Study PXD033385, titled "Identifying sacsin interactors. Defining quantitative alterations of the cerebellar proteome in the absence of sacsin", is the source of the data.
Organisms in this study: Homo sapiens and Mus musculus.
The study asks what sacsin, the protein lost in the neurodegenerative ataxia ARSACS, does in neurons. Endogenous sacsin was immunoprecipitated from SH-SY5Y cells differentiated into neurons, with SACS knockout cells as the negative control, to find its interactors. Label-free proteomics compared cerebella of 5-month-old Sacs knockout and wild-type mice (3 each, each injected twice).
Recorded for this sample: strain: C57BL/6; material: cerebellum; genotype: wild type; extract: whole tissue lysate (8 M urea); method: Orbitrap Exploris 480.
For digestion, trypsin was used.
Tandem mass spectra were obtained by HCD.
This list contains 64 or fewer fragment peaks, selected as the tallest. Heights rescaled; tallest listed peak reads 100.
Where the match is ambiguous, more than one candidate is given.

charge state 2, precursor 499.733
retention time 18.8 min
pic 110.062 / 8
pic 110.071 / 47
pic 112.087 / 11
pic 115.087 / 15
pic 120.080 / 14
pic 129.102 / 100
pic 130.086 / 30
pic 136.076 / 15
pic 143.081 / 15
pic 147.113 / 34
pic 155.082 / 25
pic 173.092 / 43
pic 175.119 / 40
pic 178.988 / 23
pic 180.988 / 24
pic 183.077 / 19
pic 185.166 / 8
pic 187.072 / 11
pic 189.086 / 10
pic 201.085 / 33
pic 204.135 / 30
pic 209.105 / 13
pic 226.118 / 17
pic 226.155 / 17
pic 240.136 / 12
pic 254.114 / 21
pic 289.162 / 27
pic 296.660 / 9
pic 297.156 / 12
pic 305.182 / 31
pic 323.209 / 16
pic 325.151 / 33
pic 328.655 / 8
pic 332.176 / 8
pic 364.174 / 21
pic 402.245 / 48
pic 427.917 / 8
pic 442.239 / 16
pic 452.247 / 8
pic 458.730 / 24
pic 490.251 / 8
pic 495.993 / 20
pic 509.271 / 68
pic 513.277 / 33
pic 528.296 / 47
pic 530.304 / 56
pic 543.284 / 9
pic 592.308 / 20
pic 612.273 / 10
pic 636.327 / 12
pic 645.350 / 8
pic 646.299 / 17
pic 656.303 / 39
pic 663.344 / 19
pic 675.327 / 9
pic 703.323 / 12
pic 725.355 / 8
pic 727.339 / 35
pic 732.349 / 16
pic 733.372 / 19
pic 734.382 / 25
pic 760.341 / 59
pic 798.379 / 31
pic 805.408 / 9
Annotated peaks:
ion	m/z
immonium F	120.080
y1-H2O	129.102
y1-NH3	130.086
y1	147.113
a2	173.092
b2-H2O	183.077
b2	201.085
y2	204.135
b3-H2O	254.114
y3	305.182
b4-H2O	325.151
y6++	328.655
y7-CH4SO++	332.176
y7++	364.174
y4	452.247
y5	509.271
y6-CH4SO	592.308
y6	656.303
y7-CH4SO	663.344
y7	727.339
y8-CH4SO	734.382
y8	798.379
Peptide matches:
1. EAAAM(ox)GFTGK, firm, 99%
Formula: C42H67N11O15S | Monoisotopic mass: 997.4539 Da | Matched intensity: 45% | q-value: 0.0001 | Neutral mass: 997.451 Da